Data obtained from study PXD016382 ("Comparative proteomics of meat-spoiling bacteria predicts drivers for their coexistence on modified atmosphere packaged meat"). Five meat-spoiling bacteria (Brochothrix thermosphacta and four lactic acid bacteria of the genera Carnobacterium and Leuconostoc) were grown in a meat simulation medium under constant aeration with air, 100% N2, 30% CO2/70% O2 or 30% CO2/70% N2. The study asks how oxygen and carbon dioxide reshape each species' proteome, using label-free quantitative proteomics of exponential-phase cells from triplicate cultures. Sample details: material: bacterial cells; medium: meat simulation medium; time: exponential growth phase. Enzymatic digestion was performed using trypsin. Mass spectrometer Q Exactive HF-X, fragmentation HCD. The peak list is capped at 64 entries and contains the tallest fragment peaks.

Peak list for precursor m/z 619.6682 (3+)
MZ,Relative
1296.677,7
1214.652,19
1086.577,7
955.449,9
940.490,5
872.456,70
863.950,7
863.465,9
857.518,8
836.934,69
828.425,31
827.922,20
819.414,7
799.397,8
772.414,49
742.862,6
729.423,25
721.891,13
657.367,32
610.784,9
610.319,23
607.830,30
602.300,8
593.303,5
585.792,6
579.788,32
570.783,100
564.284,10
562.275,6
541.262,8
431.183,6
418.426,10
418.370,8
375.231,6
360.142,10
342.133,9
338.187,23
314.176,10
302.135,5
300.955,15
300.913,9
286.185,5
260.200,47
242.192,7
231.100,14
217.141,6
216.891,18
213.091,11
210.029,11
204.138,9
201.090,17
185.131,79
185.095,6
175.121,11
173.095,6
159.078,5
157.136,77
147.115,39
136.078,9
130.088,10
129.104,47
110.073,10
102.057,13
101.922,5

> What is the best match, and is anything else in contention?
IAETEVGANDKPEKDIK - 99%

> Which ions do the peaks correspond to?
102.057 -> immonium E; 129.104 -> y1-18; 130.088 -> y1-17; 147.115 -> y1; 157.136 -> a2; 173.095 -> int. AE-28; 185.131 -> b2; 201.090 -> int. AE; 213.091 -> int. ET-18; 231.100 -> int. ET; 242.192 -> y2-18; 260.200 -> y2; 286.185 -> a3; 314.176 -> b3; 342.133 -> int. ETE-18; 360.142 -> int. ETE; 375.231 -> y3; 431.183 -> int. AETE; 607.830 -> y11^2; 657.367 -> y12^2; 721.891 -> y13^2; 729.423 -> y6; 772.414 -> y14^2; 799.397 -> b15^2; 827.922 -> y15-18^2; 828.425 -> y15-17^2; 836.934 -> y15^2; 857.518 -> y7; 863.950 -> y16-17^2; 872.456 -> y16^2; 1214.652 -> y11

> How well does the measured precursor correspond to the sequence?
The expected m/z is 619.6582, making the error +16.2 ppm.

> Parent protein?
Peptidyl-prolyl cis-trans isomerase (BTBSAS_120003, A0A2X0RXU2, Brochothrix thermosphacta), residues 216 to 232; the same sequence is also encoded elsewhere (other genes: 1).

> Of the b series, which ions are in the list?
b2, b3 and b15.